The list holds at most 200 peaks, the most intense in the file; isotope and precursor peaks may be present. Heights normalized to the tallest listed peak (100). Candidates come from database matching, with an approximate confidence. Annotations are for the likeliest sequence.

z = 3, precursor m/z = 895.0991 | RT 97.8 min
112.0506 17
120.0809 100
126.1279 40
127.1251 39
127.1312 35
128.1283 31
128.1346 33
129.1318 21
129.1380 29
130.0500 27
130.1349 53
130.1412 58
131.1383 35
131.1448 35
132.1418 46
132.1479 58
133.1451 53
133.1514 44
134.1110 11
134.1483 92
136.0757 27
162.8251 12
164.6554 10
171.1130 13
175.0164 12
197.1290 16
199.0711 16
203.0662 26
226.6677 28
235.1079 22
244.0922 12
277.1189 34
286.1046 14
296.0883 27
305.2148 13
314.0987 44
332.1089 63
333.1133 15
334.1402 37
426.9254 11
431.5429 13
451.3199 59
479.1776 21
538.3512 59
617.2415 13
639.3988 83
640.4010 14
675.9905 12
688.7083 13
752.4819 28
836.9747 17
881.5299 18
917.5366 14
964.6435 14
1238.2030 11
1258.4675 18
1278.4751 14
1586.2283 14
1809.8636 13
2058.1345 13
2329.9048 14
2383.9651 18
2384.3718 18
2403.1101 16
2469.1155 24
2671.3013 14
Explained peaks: 451.32 y1 +K[+304.2071] | 538.35 y2 +S | 639.40 y3 +T | 752.48 y4 +I | 881.53 y5 +E | 332.11 b3 +[+42.0106]-SSD | 479.18 b4 +F | 199.07 b2-H2O | 314.10 b3-H2O | 171.11 AV internal | 203.07 SD internal | 244.09 QD internal | 277.12 FE internal | 334.14 FEG internal | 120.08 imm F | 136.08 imm Y | 305.21 intact tag | 126.13 reporter ion | 127.13 reporter ion | 127.13 reporter ion | 128.13 reporter ion | 128.13 reporter ion | 129.13 reporter ion | 129.14 reporter ion | 130.13 reporter ion | 130.14 reporter ion | 131.14 reporter ion | 131.14 reporter ion | 132.14 reporter ion | 132.15 reporter ion | 133.15 reporter ion | 133.15 reporter ion | 134.15 reporter ion | 333.11 b3 M+1 | 640.40 y3 M+1
Best match: [+42.0106]-SSDFEGYEQDFAVLTAEITSK[+304.2071]
Est. probability: 90%
Molecular formula: C113[13C]7H180N24[15N]2O43
Theoretical neutral mass: 2682.2873 Da
Precursor mass error: -4.4 ppm
Share of listed intensity explained: 74%
Bonds covered: 7 of 20
From protein: Vesicle transport through interaction with t-SNAREs homolog 1A (VTI1A, Q96AJ9)
Measured neutral mass: 2682.275 Da

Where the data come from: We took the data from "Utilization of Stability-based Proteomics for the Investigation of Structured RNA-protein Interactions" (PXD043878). The material is from Homo sapiens. The sample: strain: LNCaP; material: nuclear lysate. Protease for the digest: trypsin. The instrument was Orbitrap Exploris 480, and the fragmentation method was HCD.